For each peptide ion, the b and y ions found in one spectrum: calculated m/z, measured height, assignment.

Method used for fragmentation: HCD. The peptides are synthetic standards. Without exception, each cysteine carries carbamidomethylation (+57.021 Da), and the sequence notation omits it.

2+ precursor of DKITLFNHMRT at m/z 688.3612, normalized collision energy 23
120.066 6 y1
244.129 57 b2
276.167 16 y2
286.176 2 b5++
357.213 57 b3
407.207 19 y3
458.261 24 b4
510.258 14 y8++
544.266 18 y4
566.800 68 y9++
571.345 34 b5
628.832 91 b10++
630.848 79 y10++
658.309 41 y5
718.413 10 b6
805.377 73 y6
832.456 7 b7
918.461 42 y7
969.515 12 b8
1019.509 100 y8
1100.556 8 b9
1132.593 39 y9

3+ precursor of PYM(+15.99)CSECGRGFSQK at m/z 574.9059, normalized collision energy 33
147.113 39 y1
261.123 57 b2
275.171 6 y2
362.203 13 y3
390.212 3 y7++
408.159 24 b3
470.227 15 y8++
509.272 2 y4
534.748 5 y9++
566.293 9 y5
568.189 4 b4
578.264 23 y10++
607.723 3 b10++
655.221 3 b5
658.280 92 y11++
681.257 11 b11++
724.773 20 b12++
731.797 100 y12++
779.416 7 y7
784.264 3 b6
788.802 6 b13++
813.329 76 y13++
939.447 12 y8
1068.489 8 y9
1155.521 15 y10
1315.552 12 y11

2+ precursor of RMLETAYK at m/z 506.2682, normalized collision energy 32
147.113 73 y1
288.149 2 b2
310.176 43 y2
316.165 4 b5++
351.684 1 b6++
381.213 6 y3
401.233 4 b3
482.261 10 y4
530.276 20 b4
611.304 2 y5
631.323 26 b5
702.360 100 b6
724.388 2 y6
855.428 3 y7
865.424 49 b7

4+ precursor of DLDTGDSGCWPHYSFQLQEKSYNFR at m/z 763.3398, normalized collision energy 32
175.119 55 y1
229.118 100 b2
322.187 9 y2
344.145 41 b3
407.714 14 y6++
436.230 9 y3
445.193 14 b4
472.235 14 y7++
516.260 5 y12+++
536.265 9 y8++
592.807 17 y9++
599.294 14 y4
616.301 18 y14+++
648.651 9 y15+++
656.836 6 y10++
686.326 54 y5
730.370 31 y11++
773.886 15 y12++
812.039 24 y19+++
814.421 35 y6
855.418 22 y13++
869.389 51 y21+++
903.071 23 y22+++
923.947 28 y14++
941.414 22 y23+++
943.463 66 y7
972.474 88 y15++
1065.513 11 y16++
1071.522 22 y8
1145.529 11 y17++
1184.606 11 y9

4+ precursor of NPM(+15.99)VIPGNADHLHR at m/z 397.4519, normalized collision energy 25
175.119 9 y1
212.103 3 b2
281.664 5 y4++
312.178 8 y2
339.178 1 y5++
339.506 24 y9+++
359.138 16 b3
374.696 2 y6++
425.262 6 y3
431.718 8 y7++
458.207 34 b4
460.228 22 y8++
491.586 1 y13+++
508.755 100 y9++
562.321 12 y4
571.291 4 b5
677.348 7 y5
748.385 3 y6
862.428 3 y7
919.449 6 y8

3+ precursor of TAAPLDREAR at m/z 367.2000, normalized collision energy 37
173.092 81 b2
175.119 61 y1
246.156 90 y2
266.154 74 y4++
323.667 12 y5++
375.199 26 y3
380.209 39 y6++
428.735 100 y7++
464.254 66 y8++
499.773 21 y9++
725.394 19 b7
856.464 8 y7

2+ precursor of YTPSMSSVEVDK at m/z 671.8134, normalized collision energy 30
147.113 4 y1
262.140 5 y2
265.118 12 b2
361.208 4 y3
490.251 5 y4
539.758 100 y10++
589.319 2 y5
590.282 4 y11++
676.351 7 y6
763.383 17 y7
894.424 19 y8
981.456 26 y9
1078.509 49 y10
1179.556 1 y11

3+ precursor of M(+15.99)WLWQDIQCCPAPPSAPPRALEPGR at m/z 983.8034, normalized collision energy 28
175.119 16 y1
329.193 44 y3
334.122 75 b2
447.206 100 b3
496.785 35 y9++
672.873 58 y13++
756.918 45 y15++
836.933 17 y16++
916.948 19 y17++
980.978 28 y18++
1037.520 25 y19++
1095.033 33 y20++
1159.062 26 y21++
1252.102 41 y22++
1308.644 17 y23++

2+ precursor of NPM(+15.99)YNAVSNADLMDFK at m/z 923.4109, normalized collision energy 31
147.113 14 y1
212.103 31 b2
294.181 58 y2
359.138 32 b3
409.208 29 y3
522.202 16 b4
540.249 35 y4
636.245 6 b5
653.333 39 y5
707.282 15 b6
768.360 23 y6
806.350 10 b7
839.397 25 y7
866.389 24 y15++
953.440 20 y8
1040.472 100 y9
1139.540 45 y10
1210.577 36 y11
1324.620 42 y12
1487.683 52 y13
1634.719 4 y14